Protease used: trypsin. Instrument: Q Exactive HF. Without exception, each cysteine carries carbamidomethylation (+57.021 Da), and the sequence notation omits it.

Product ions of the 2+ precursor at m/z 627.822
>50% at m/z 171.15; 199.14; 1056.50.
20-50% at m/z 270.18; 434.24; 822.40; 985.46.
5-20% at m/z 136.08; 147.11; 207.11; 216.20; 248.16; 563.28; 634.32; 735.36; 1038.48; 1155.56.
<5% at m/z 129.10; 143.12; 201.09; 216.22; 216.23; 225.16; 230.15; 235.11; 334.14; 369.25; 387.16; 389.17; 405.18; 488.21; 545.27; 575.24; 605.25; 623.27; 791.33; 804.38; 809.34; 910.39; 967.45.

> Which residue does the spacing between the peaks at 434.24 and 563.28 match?
The observed gap, 129.04, agrees with the residue mass of glutamate (E), 129.04.

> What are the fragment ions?
147.11 -> y1 +K; 248.16 -> y2 +T; 434.24 -> y3 +W; 563.28 -> y4 +E; 634.32 -> y5 +A; 735.36 -> y6 +T; 822.40 -> y7 +S; 985.46 -> y8 +Y; 1056.50 -> y9 +A; 1155.56 -> y10 +V; 199.14 -> b2 +VV; 270.18 -> b3 +A; 129.10 -> y1-H2O; 230.15 -> y2-H2O; 545.27 -> y4-H2O; 804.38 -> y7-H2O; 967.45 -> y8-H2O; 1038.48 -> y9-H2O; 171.15 -> a2; 201.09 -> internal-AE; 207.11 -> internal-AY-CO; 235.11 -> internal-AY; 387.16 -> internal-AEW; 389.17 -> internal-STAE; 488.21 -> internal-TAEW; 136.08 -> Y immonium

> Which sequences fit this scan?
VVAYSTAEWTK
Posterior probability: 99%

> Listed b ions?
b2 and b3.

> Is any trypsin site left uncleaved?
It has none.